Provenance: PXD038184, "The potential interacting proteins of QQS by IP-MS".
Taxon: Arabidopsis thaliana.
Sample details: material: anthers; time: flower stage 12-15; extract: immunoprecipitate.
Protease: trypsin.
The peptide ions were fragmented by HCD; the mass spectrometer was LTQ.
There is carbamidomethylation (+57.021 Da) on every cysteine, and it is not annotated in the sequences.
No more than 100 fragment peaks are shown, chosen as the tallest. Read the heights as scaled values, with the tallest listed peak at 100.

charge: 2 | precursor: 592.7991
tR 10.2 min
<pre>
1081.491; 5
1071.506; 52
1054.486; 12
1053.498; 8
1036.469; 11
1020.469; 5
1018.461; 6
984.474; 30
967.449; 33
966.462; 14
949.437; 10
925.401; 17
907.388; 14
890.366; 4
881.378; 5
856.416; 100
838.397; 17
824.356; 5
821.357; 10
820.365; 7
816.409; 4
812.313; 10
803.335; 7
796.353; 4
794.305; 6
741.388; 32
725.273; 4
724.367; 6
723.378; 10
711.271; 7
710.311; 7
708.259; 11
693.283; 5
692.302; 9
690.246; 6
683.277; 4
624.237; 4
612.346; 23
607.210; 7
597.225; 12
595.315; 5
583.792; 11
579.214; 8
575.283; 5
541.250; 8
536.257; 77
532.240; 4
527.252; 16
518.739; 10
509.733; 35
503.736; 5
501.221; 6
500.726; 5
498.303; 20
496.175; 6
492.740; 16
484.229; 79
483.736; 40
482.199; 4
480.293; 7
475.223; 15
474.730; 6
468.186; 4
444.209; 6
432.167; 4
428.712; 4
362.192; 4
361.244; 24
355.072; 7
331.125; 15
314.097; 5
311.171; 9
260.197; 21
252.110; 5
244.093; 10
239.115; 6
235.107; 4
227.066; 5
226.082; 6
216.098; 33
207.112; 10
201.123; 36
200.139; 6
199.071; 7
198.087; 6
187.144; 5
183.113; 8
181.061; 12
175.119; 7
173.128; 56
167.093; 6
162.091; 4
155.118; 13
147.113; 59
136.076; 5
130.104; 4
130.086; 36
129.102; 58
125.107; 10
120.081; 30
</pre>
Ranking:
- LSQDENHTIK, probability 0.99
Mods: none | Chemical formula: C49H81N15O19 | Calculated monoisotopic mass: 1183.5833 Da | Intensity explained: 72% | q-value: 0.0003 | Residues whose order the peaks leave open: none
Peak identities: 129.102 y1-H2O+ | 130.086 y1-NH3+ | 130.104 y1-H2O+ isotope | 147.113 y1+ | 173.128 a2+ | 183.113 b2-H2O+ | 198.087 int SQ-H2O | 201.123 b2+ | 216.098 int SQ | 239.115 int HT | 244.093 int QD | 252.110 int NH | 260.197 y2+ | 311.171 b3-H2O+ | 331.125 int SQD | 361.244 y3+ | 362.192 y6-H2O++ | 428.712 y7++ | 444.209 b4+ | 480.293 y4-H2O+ | 482.199 int ENHT | 483.736 y8-H2O++ | 484.229 y8-NH3++ | 492.740 y8++ | 496.175 int DENH | 498.303 y4+ | 527.252 y9-H2O++ | 536.257 y9++ | 583.792 prec-H2O++ | 595.315 y5-NH3+ | 612.346 y5+ | 723.378 y6-H2O+ | 724.367 y6-NH3+ | 741.388 y6+ | 796.353 a7+ | 824.356 b7+ | 838.397 y7-H2O+ | 856.416 y7+ | 907.388 b8-H2O+ | 925.401 b8+ | 966.462 y8-H2O+ | 967.449 y8-NH3+ | 984.474 y8+ | 1020.469 b9-H2O+ | 1053.498 y9-H2O+ | 1054.486 y9-NH3+ | 1071.506 y9+